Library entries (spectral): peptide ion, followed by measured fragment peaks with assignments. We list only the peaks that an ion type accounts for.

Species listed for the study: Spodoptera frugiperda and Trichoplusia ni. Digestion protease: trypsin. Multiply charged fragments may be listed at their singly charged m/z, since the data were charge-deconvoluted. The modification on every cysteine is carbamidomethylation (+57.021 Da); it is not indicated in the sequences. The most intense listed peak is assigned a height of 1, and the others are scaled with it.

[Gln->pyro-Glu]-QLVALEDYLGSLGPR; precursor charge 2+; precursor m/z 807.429
136.076:0.12 = imm. Y
143.118:0.02 = VA-CO internal
157.133:0.11 = AL-CO internal
158.092:0.02 = y1-NH3
171.113:0.02 = VA internal
175.119:0.10 = y1
185.128:0.14 = AL internal
197.128:0.03 = a2
213.159:0.02 = LV internal
215.139:0.04 = LE-CO internal
225.122:0.02 = b2
243.134:0.09 = LE internal
255.144:0.03 = y2-NH3
272.172:0.10 = y2
296.197:0.16 = a3
312.165:0.07 = y3-NH3
314.170:0.03 = ALE internal
324.191:1.00 = b3
329.193:0.17 = y3
358.158:0.03 = LED internal
367.233:0.04 = a4
395.229:0.79 = b4
429.198:0.08 = ALED internal
442.275:0.04 = y4
480.318:0.02 = a5
508.313:0.14 = b5
529.309:0.09 = y5
586.330:0.40 = y6
699.410:0.26 = y7
862.475:0.35 = y8
977.501:0.49 = y9
1088.535:0.12 = y10-H2O
1106.547:0.61 = y10
1219.625:0.15 = y11
1290.651:0.03 = y12
Reliability: 99%

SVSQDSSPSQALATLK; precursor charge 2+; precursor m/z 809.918
129.102:0.11 = y1-H2O
130.086:0.09 = y1-NH3
147.113:0.22 = y1
157.097:0.02 = SP-CO internal
159.113:1.00 = a2
185.092:0.04 = SP internal
187.108:0.61 = b2
198.087:0.09 = SQ-H2O internal
203.066:0.05 = DS internal
216.098:0.62 = SQ internal
242.186:0.02 = y2-H2O
244.093:0.14 = QD internal
256.129:0.06 = b3-H2O
260.197:0.19 = y2
274.139:0.10 = b3
295.140:0.05 = PSQ-H2O internal
313.114:0.07 = SQD-H2O internal
313.150:0.13 = PSQ internal
331.124:0.51 = SQD internal
361.244:0.21 = y3
384.187:0.19 = b4-H2O
414.271:0.06 = y4-H2O
418.157:0.07 = SQDS internal
432.282:0.31 = y4
497.273:0.10 = PSQAL internal
499.215:0.03 = b5-H2O
517.224:0.04 = b5
545.365:0.18 = y5
568.310:0.10 = PSQALA internal
616.402:0.16 = y6
673.275:0.04 = b7-H2O
727.435:0.03 = y7-NH3
744.462:0.06 = y7
831.496:0.08 = y8
910.532:0.07 = y9-H2O
928.546:0.95 = y9
997.567:0.02 = y10-H2O
1015.578:0.27 = y10
1084.601:0.03 = y11-H2O
1102.610:0.30 = y11
1199.626:0.05 = y12-H2O
1217.636:0.33 = y12
1327.686:0.07 = y13-H2O
1328.672:0.03 = y13-NH3
1345.692:0.02 = y13
1432.724:0.08 = y14
Reliability: 99%

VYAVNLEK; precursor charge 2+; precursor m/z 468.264
129.102:0.25 = y1-H2O
130.086:0.15 = y1-NH3
136.076:1.00 = imm. Y
147.113:0.21 = y1
235.144:0.48 = a2
258.145:0.10 = y2-H2O
263.139:0.12 = b2
276.155:0.10 = y2
285.156:0.26 = AVN internal
327.202:0.05 = VNL internal
334.177:0.03 = b3
339.166:0.05 = NLE-H2O internal
357.176:0.05 = NLE internal
389.240:0.09 = y3
398.241:0.06 = AVNL internal
448.217:0.02 = YAVN internal
486.256:0.03 = y4-NH3
503.282:0.13 = y4
602.353:0.09 = y5
673.388:0.28 = y6
836.452:0.11 = y7
Reliability: 99%

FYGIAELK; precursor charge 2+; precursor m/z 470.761
120.081:1.00 = imm. F
129.102:0.11 = y1-H2O
130.086:0.06 = y1-NH3
136.076:0.68 = imm. Y
143.118:0.05 = GI-CO internal
147.113:0.12 = y1
157.133:0.03 = IA-CO internal
171.113:0.07 = GI internal
173.092:0.01 = AE-CO internal
185.129:0.02 = IA internal
201.087:0.11 = AE internal
221.091:0.02 = YG internal
242.150:0.09 = GIA internal
242.187:0.03 = y2-H2O
260.197:0.19 = y2
283.144:0.35 = a2
311.139:0.04 = b2
314.170:0.05 = IAE internal
334.176:0.02 = YGI internal
368.160:0.02 = b3
371.192:0.11 = GIAE internal
371.230:0.05 = y3-H2O
389.240:0.03 = y3
460.277:0.10 = y4
573.360:0.02 = y5
630.382:0.22 = y6
793.445:0.06 = y7
Reliability: 99%